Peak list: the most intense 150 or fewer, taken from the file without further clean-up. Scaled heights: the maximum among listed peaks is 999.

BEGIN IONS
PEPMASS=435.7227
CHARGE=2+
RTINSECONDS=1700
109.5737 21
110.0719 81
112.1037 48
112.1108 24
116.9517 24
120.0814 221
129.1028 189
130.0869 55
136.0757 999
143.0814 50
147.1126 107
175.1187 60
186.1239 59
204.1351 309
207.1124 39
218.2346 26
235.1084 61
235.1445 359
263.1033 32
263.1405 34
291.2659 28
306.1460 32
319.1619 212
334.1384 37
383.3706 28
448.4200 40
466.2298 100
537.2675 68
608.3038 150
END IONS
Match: VYAAFDGK - confident
Share of listed intensity explained: 89% | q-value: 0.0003 | Precursor neutral mass: 869.431 Da | Stretches of unproven order: V1-Y2
Fragment matches:
147.1126 → y1+
204.1351 → y2+
319.1619 → y3+
466.2298 → y4+
537.2675 → y5+
608.3038 → y6+
263.1405 → b2+
129.1028 → y1-H2O+
130.0869 → y1-NH3+
186.1239 → y2-H2O+
235.1445 → a2+
143.0814 → AA internal
207.1124 → YA-CO internal
235.1084 → YA internal
263.1033 → FD internal
306.1460 → YAA internal
334.1384 → AFD internal
120.0814 → imm. F
136.0757 → imm. Y

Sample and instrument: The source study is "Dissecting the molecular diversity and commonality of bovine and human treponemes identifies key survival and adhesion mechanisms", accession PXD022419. Recorded for this sample: organism: Treponema pedis; material: cell pellet. Peptides were generated by digestion with trypsin. Note that the instrument was Q Exactive.